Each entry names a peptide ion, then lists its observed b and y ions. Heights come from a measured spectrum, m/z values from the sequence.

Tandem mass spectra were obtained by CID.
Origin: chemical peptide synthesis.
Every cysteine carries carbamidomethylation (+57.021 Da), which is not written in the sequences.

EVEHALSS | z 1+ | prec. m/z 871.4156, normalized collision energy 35
mz: 495.220, relInt: 10, ann: b4
mz: 514.262, relInt: 11, ann: y5
mz: 566.257, relInt: 61, ann: b5
mz: 643.305, relInt: 8, ann: y6
mz: 679.341, relInt: 100, ann: b6
mz: 742.373, relInt: 2, ann: y7
mz: 766.373, relInt: 73, ann: b7

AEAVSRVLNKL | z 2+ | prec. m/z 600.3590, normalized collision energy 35
mz: 201.087, relInt: 34, ann: b2
mz: 260.197, relInt: 19, ann: y2
mz: 272.124, relInt: 35, ann: b3
mz: 357.201, relInt: 9, ann: b7++
mz: 371.193, relInt: 8, ann: b4
mz: 371.750, relInt: 2, ann: y6++
mz: 374.240, relInt: 17, ann: y3
mz: 413.743, relInt: 3, ann: b8++
mz: 458.225, relInt: 2, ann: b5
mz: 464.801, relInt: 12, ann: y8++
mz: 470.764, relInt: 6, ann: b9++
mz: 487.324, relInt: 19, ann: y4
mz: 500.319, relInt: 100, ann: y9++
mz: 534.812, relInt: 24, ann: b10++
mz: 564.840, relInt: 12, ann: y10++
mz: 586.392, relInt: 7, ann: y5
mz: 614.326, relInt: 16, ann: b6
mz: 713.394, relInt: 30, ann: b7
mz: 742.493, relInt: 7, ann: y6
mz: 826.478, relInt: 92, ann: b8
mz: 829.525, relInt: 43, ann: y7
mz: 928.594, relInt: 12, ann: y8
mz: 940.521, relInt: 75, ann: b9
mz: 999.631, relInt: 19, ann: y9
mz: 1068.616, relInt: 4, ann: b10

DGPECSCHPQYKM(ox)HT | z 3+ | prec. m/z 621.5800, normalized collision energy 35
mz: 399.151, relInt: 4, ann: b4
mz: 460.718, relInt: 15, ann: y7++
mz: 520.682, relInt: 4, ann: b9++
mz: 529.248, relInt: 11, ann: y8++
mz: 532.255, relInt: 2, ann: y4
mz: 559.182, relInt: 54, ann: b5
mz: 652.779, relInt: 39, ann: y10++
mz: 695.318, relInt: 2, ann: y5
mz: 732.794, relInt: 100, ann: y11++
mz: 797.316, relInt: 26, ann: y12++
mz: 823.377, relInt: 26, ann: y6
mz: 845.842, relInt: 20, ann: y13++
mz: 872.337, relInt: 11, ann: b14++
mz: 920.429, relInt: 4, ann: y7
mz: 943.303, relInt: 7, ann: b8

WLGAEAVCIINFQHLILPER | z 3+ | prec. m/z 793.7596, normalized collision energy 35
mz: 300.171, relInt: 4, ann: b2
mz: 357.192, relInt: 2, ann: b3
mz: 401.214, relInt: 4, ann: y3
mz: 428.229, relInt: 1, ann: b4
mz: 514.298, relInt: 4, ann: y4
mz: 557.272, relInt: 1, ann: b5
mz: 576.830, relInt: 1, ann: y9++
mz: 627.382, relInt: 2, ann: y5
mz: 628.309, relInt: 2, ann: b6
mz: 633.851, relInt: 2, ann: y10++
mz: 690.393, relInt: 3, ann: y11++
mz: 727.377, relInt: 2, ann: b7
mz: 740.466, relInt: 2, ann: y6
mz: 746.935, relInt: 3, ann: y12++
mz: 826.951, relInt: 17, ann: y13++
mz: 876.948, relInt: 14, ann: b15++
mz: 877.525, relInt: 8, ann: y7
mz: 912.003, relInt: 23, ann: y15++
mz: 976.525, relInt: 16, ann: y16++
mz: 1000.492, relInt: 2, ann: b9
mz: 1012.043, relInt: 6, ann: y17++
mz: 1040.554, relInt: 100, ann: y18++
mz: 1097.096, relInt: 7, ann: y19++
mz: 1103.080, relInt: 1, ann: b19++

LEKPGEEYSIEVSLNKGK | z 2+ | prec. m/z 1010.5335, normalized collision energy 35
mz: 332.229, relInt: 1, ann: y3
mz: 371.229, relInt: 2, ann: b3
mz: 446.272, relInt: 4, ann: y4
mz: 525.303, relInt: 2, ann: b5
mz: 559.356, relInt: 3, ann: y5
mz: 619.343, relInt: 2, ann: y11++
mz: 646.388, relInt: 21, ann: y6
mz: 654.346, relInt: 6, ann: b6
mz: 683.864, relInt: 1, ann: y12++
mz: 745.457, relInt: 17, ann: y7
mz: 748.386, relInt: 3, ann: y13++
mz: 776.896, relInt: 4, ann: y14++
mz: 783.388, relInt: 8, ann: b7
mz: 787.901, relInt: 1, ann: b14++
mz: 825.423, relInt: 54, ann: y15++
mz: 844.923, relInt: 1, ann: b15++
mz: 874.499, relInt: 19, ann: y8
mz: 889.470, relInt: 97, ann: y16++
mz: 908.970, relInt: 8, ann: b16++
mz: 937.481, relInt: 19, ann: b17++
mz: 946.452, relInt: 44, ann: b8
mz: 953.991, relInt: 12, ann: y17++
mz: 987.583, relInt: 15, ann: y9
mz: 1033.484, relInt: 6, ann: b9
mz: 1074.615, relInt: 17, ann: y10
mz: 1146.568, relInt: 13, ann: b10
mz: 1237.679, relInt: 21, ann: y11
mz: 1275.610, relInt: 17, ann: b11
mz: 1366.721, relInt: 17, ann: y12
mz: 1374.679, relInt: 24, ann: b12
mz: 1461.711, relInt: 5, ann: b13
mz: 1495.764, relInt: 3, ann: y13
mz: 1552.785, relInt: 7, ann: y14
mz: 1574.795, relInt: 6, ann: b14
mz: 1649.838, relInt: 100, ann: y15
mz: 1688.838, relInt: 10, ann: b15
mz: 1816.933, relInt: 3, ann: b16

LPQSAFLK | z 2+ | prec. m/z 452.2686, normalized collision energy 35
mz: 211.144, relInt: 3, ann: b2
mz: 260.197, relInt: 1, ann: y2
mz: 339.203, relInt: 2, ann: b3
mz: 347.200, relInt: 3, ann: y6++
mz: 395.727, relInt: 100, ann: y7++
mz: 407.265, relInt: 2, ann: y3
mz: 478.302, relInt: 1, ann: y4
mz: 565.334, relInt: 6, ann: y5
mz: 644.340, relInt: 1, ann: b6
mz: 693.393, relInt: 12, ann: y6
mz: 757.424, relInt: 2, ann: b7
mz: 790.446, relInt: 6, ann: y7

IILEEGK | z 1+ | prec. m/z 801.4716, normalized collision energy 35
mz: 227.175, relInt: 4, ann: b2
mz: 333.177, relInt: 32, ann: y3
mz: 340.259, relInt: 9, ann: b3
mz: 462.219, relInt: 33, ann: y4
mz: 469.302, relInt: 21, ann: b4
mz: 575.304, relInt: 100, ann: y5
mz: 598.345, relInt: 23, ann: b5
mz: 655.366, relInt: 12, ann: b6
mz: 688.388, relInt: 12, ann: y6

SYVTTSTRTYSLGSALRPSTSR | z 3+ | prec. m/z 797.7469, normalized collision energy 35
mz: 251.103, relInt: 27, ann: b2
mz: 350.171, relInt: 10, ann: b3
mz: 408.738, relInt: 3, ann: y7++
mz: 444.257, relInt: 3, ann: y8++
mz: 450.231, relInt: 7, ann: y4
mz: 451.219, relInt: 10, ann: b4
mz: 487.773, relInt: 10, ann: y9++
mz: 499.251, relInt: 3, ann: b9++
mz: 516.283, relInt: 13, ann: y10++
mz: 547.283, relInt: 100, ann: y5
mz: 572.825, relInt: 7, ann: y11++
mz: 616.341, relInt: 13, ann: y12++
mz: 697.873, relInt: 27, ann: y13++
mz: 703.385, relInt: 10, ann: y6
mz: 709.352, relInt: 7, ann: b13++
mz: 740.346, relInt: 7, ann: b7
mz: 748.397, relInt: 70, ann: y14++
mz: 752.868, relInt: 10, ann: b14++
mz: 788.386, relInt: 63, ann: b15++
mz: 816.469, relInt: 3, ann: y7
mz: 876.971, relInt: 7, ann: y16++
mz: 887.506, relInt: 3, ann: y8
mz: 896.447, relInt: 17, ann: b8
mz: 920.487, relInt: 7, ann: y17++
mz: 922.979, relInt: 93, ann: b17++
mz: 971.011, relInt: 13, ann: y18++
mz: 971.505, relInt: 20, ann: b18++
mz: 974.538, relInt: 3, ann: y9
mz: 997.495, relInt: 20, ann: b9
mz: 1021.535, relInt: 7, ann: y19++
mz: 1031.559, relInt: 10, ann: y10
mz: 1065.545, relInt: 17, ann: b20++
mz: 1071.069, relInt: 10, ann: y20++
mz: 1109.061, relInt: 100, ann: b21++
mz: 1160.558, relInt: 10, ann: b10
mz: 1247.590, relInt: 13, ann: b11
mz: 1360.674, relInt: 10, ann: b12
mz: 1417.696, relInt: 7, ann: b13
mz: 1575.765, relInt: 3, ann: b15

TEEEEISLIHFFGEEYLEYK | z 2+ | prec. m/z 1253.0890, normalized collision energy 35
mz: 360.140, relInt: 1, ann: b3
mz: 439.219, relInt: 2, ann: y3
mz: 552.303, relInt: 5, ann: y4
mz: 618.225, relInt: 2, ann: b5
mz: 715.366, relInt: 4, ann: y5
mz: 731.309, relInt: 2, ann: b6
mz: 766.867, relInt: 4, ann: b13++
mz: 818.341, relInt: 5, ann: b7
mz: 831.388, relInt: 1, ann: b14++
mz: 844.409, relInt: 8, ann: y6
mz: 887.938, relInt: 4, ann: y14++
mz: 895.910, relInt: 3, ann: b15++
mz: 931.425, relInt: 5, ann: b8
mz: 973.451, relInt: 4, ann: y7
mz: 977.441, relInt: 3, ann: b16++
mz: 1009.001, relInt: 3, ann: y16++
mz: 1030.473, relInt: 24, ann: y8
mz: 1033.983, relInt: 4, ann: b17++
mz: 1044.510, relInt: 14, ann: b9
mz: 1073.523, relInt: 9, ann: y17++
mz: 1098.505, relInt: 2, ann: b18++
mz: 1138.044, relInt: 15, ann: y18++
mz: 1177.541, relInt: 27, ann: y9
mz: 1180.036, relInt: 2, ann: b19++
mz: 1181.568, relInt: 23, ann: b10
mz: 1202.565, relInt: 1, ann: y19++
mz: 1324.610, relInt: 43, ann: y10
mz: 1328.637, relInt: 18, ann: b11
mz: 1461.668, relInt: 100, ann: y11
mz: 1475.705, relInt: 19, ann: b12
mz: 1532.727, relInt: 3, ann: b13
mz: 1574.753, relInt: 41, ann: y12
mz: 1661.769, relInt: 8, ann: b14
mz: 1687.837, relInt: 12, ann: y13
mz: 1774.869, relInt: 24, ann: y14
mz: 1790.812, relInt: 7, ann: b15
mz: 1887.953, relInt: 2, ann: y15
mz: 1953.875, relInt: 8, ann: b16

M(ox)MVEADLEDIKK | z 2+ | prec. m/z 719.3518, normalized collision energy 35
mz: 275.208, relInt: 3, ann: y2
mz: 279.083, relInt: 10, ann: b2
mz: 373.226, relInt: 2, ann: y6++
mz: 378.152, relInt: 16, ann: b3
mz: 388.292, relInt: 6, ann: y3
mz: 466.258, relInt: 18, ann: y8++
mz: 503.319, relInt: 6, ann: y4
mz: 507.194, relInt: 8, ann: b4
mz: 530.780, relInt: 3, ann: y9++
mz: 578.231, relInt: 3, ann: b5
mz: 580.314, relInt: 100, ann: y10++
mz: 632.361, relInt: 6, ann: y5
mz: 645.834, relInt: 4, ann: y11++
mz: 646.299, relInt: 3, ann: b11++
mz: 693.258, relInt: 9, ann: b6
mz: 745.445, relInt: 16, ann: y6
mz: 806.342, relInt: 3, ann: b7
mz: 860.472, relInt: 12, ann: y7
mz: 931.509, relInt: 24, ann: y8
mz: 935.385, relInt: 3, ann: b8
mz: 1050.412, relInt: 5, ann: b9
mz: 1060.552, relInt: 40, ann: y9
mz: 1159.620, relInt: 50, ann: y10
mz: 1163.496, relInt: 5, ann: b10
mz: 1290.661, relInt: 3, ann: y11
mz: 1291.591, relInt: 2, ann: b11

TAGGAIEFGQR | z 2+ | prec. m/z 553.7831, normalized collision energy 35
mz: 173.092, relInt: 8, ann: b2
mz: 175.119, relInt: 7, ann: y1
mz: 230.114, relInt: 4, ann: b3
mz: 287.135, relInt: 6, ann: b4
mz: 303.178, relInt: 9, ann: y2
mz: 358.172, relInt: 21, ann: b5
mz: 360.199, relInt: 26, ann: y3
mz: 375.201, relInt: 5, ann: y6++
mz: 410.719, relInt: 3, ann: y7++
mz: 439.230, relInt: 4, ann: y8++
mz: 467.741, relInt: 52, ann: y9++
mz: 471.256, relInt: 26, ann: b6
mz: 503.259, relInt: 8, ann: y10++
mz: 507.267, relInt: 48, ann: y4
mz: 600.299, relInt: 13, ann: b7
mz: 636.310, relInt: 100, ann: y5
mz: 747.367, relInt: 9, ann: b8
mz: 749.394, relInt: 76, ann: y6
mz: 804.389, relInt: 11, ann: b9
mz: 820.431, relInt: 13, ann: y7
mz: 877.453, relInt: 9, ann: y8
mz: 932.447, relInt: 6, ann: b10
mz: 934.474, relInt: 51, ann: y9

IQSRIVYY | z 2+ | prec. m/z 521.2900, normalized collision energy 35
mz: 182.081, relInt: 22, ann: y1
mz: 242.150, relInt: 13, ann: b2
mz: 243.145, relInt: 1, ann: b4++
mz: 329.182, relInt: 1, ann: b3
mz: 345.145, relInt: 76, ann: y2
mz: 349.221, relInt: 4, ann: b6++
mz: 430.753, relInt: 41, ann: b7++
mz: 444.213, relInt: 3, ann: y3
mz: 464.748, relInt: 4, ann: y7++
mz: 485.283, relInt: 3, ann: b4
mz: 557.297, relInt: 1, ann: y4
mz: 598.367, relInt: 10, ann: b5
mz: 697.436, relInt: 100, ann: b6
mz: 713.398, relInt: 2, ann: y5
mz: 800.430, relInt: 44, ann: y6
mz: 860.499, relInt: 56, ann: b7
mz: 928.489, relInt: 3, ann: y7